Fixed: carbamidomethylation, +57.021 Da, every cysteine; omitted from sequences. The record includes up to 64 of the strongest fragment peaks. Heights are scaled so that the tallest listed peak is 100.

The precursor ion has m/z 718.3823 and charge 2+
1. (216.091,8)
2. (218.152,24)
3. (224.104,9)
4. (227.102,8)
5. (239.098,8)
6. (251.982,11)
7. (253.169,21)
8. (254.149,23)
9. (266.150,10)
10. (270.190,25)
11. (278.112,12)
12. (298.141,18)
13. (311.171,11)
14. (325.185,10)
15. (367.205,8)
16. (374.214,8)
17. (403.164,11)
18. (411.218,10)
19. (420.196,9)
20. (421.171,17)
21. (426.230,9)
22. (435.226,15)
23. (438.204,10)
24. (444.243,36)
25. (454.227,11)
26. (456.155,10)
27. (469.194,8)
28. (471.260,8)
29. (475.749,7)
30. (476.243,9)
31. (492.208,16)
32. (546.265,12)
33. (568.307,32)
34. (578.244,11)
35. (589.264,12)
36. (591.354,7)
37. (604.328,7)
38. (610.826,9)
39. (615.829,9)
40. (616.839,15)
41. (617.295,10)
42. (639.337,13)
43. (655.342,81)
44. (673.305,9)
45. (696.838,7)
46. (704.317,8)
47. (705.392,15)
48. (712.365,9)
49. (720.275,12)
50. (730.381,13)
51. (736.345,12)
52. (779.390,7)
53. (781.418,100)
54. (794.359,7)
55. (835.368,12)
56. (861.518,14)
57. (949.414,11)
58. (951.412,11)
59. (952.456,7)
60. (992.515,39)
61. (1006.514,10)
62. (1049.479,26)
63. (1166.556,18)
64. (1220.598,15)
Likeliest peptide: LRPGEIDPNPEAK
ID confidence: 45%
What each peak is:
y(2) +AK: 218.152
y(4) +PE: 444.243
y(6) +PN: 655.342
y(11): 1166.556
b(2) +LR: 270.190
b(7): 781.418
b(9) +PN: 992.515
y(4)-H2O: 426.230
b(2)-NH3: 253.169
b(6)-NH3(2+): 325.185
PEA internal: 298.141

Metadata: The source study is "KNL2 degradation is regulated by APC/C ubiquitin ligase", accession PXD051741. The analysed material came from Arabidopsis thaliana. Sample conditions: extract: IgG bead affinity purification, in-gel tryptic digest. The digesting enzyme was trypsin. What were the spectra measured on? maXis.